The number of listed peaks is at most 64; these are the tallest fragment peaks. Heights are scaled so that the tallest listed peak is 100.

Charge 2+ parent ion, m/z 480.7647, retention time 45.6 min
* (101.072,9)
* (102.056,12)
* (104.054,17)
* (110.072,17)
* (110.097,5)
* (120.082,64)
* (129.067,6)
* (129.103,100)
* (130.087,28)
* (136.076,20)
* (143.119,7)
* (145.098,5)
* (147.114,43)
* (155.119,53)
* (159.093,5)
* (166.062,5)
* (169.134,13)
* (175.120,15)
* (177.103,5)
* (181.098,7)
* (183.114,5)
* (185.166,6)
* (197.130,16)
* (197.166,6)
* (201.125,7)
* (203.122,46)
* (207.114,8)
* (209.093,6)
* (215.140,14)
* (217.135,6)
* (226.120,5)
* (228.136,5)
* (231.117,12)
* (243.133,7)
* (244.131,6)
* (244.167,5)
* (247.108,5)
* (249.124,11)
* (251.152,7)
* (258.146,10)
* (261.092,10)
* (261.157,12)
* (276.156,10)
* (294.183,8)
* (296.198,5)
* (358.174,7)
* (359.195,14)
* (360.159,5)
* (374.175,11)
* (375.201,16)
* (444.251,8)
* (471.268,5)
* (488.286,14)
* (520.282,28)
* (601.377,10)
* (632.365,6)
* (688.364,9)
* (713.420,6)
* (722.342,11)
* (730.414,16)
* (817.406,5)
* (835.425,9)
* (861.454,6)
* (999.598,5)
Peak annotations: 147.11 y1 +K | 261.16 y2 +N | 375.20 y3 +N | 488.29 y4 +I | 730.41 y6 +EI | 861.45 y7 +M | 231.12 b2 +VM | 360.16 b3 +E | 129.10 y1-H2O | 130.09 y1-NH3 | 244.13 y2-NH3 | 358.17 y3-NH3 | 203.12 a2 | 374.18 MEI internal | 102.06 imm(E) | 104.05 imm(M)
Candidates, best first:
- VMEIINNK (confidence 0.99)
Modifications: none
Formula: C41H73N11O13S
Share of listed intensity explained: 41%
Bonds covered: 7 of 7
Source protein: Presequence protease, mitochondrial (CYM1, Q5A301)
Protein's organism: Candida albicans

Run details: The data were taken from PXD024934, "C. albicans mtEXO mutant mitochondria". The material is from Candida albicans. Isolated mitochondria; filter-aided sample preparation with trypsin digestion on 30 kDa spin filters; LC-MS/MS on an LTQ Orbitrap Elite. Proteolysis was carried out with trypsin. Fragment spectra were generated by HCD and measured on LTQ Orbitrap Elite.